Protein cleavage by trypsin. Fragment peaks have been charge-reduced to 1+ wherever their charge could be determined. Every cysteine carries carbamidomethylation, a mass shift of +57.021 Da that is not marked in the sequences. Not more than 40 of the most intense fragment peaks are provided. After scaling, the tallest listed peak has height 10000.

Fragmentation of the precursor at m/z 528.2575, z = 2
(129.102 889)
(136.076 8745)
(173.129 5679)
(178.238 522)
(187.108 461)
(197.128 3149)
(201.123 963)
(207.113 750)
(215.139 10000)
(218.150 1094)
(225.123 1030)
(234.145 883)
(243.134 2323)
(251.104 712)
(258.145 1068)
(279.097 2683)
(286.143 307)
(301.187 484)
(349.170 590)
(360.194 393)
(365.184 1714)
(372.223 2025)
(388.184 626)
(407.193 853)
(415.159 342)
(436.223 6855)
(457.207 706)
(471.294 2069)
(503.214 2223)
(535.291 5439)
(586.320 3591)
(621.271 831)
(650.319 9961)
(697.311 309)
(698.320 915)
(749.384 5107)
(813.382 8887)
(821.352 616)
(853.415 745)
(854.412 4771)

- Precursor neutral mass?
  1054.500 Da, which is the difference m/z − 1.00728 multiplied by 2.

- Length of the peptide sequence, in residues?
  The peptide has 9 residues.

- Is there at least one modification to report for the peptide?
  Yes, as follows: oxidation on M7.

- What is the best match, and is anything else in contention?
  1. ELYDVAM[+15.9949]AK 99%

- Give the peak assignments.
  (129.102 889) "y1-H2O"
(136.076 8745) "Imm-Y"
(173.129 5679) "?"
(178.238 522) "?"
(187.108 461) "?"
(197.128 3149) "?"
(201.123 963) "y2-NH3"
(207.113 750) "?"
(215.139 10000) "a2"
(218.150 1094) "y2"
(225.123 1030) "b2-H2O"
(234.145 883) "?"
(243.134 2323) "b2"
(251.104 712) "YD-CO internal"
(258.145 1068) "?"
(279.097 2683) "YD internal"
(286.143 307) "?"
(301.187 484) "y3-CH4SO"
(349.170 590) "?"
(360.194 393) "?"
(365.184 1714) "y3"
(372.223 2025) "y4-CH4SO"
(388.184 626) "b3-H2O"
(407.193 853) "y7^2+"
(415.159 342) "?"
(436.223 6855) "y4"
(457.207 706) "?"
(471.294 2069) "y5-CH4SO"
(503.214 2223) "b4-H2O"
(535.291 5439) "y5"
(586.320 3591) "y6-CH4SO"
(621.271 831) "?"
(650.319 9961) "y6"
(697.311 309) "?"
(698.320 915) "?"
(749.384 5107) "y7-CH4SO"
(813.382 8887) "y7"
(821.352 616) "?"
(853.415 745) "?"
(854.412 4771) "?"

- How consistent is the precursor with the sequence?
  m/z (calc) = 528.2575; error = 0.0 ppm.

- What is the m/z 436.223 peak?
  That's y4 at m/z 436.223, in other words the last 4 residues (AMAK), charge 1+.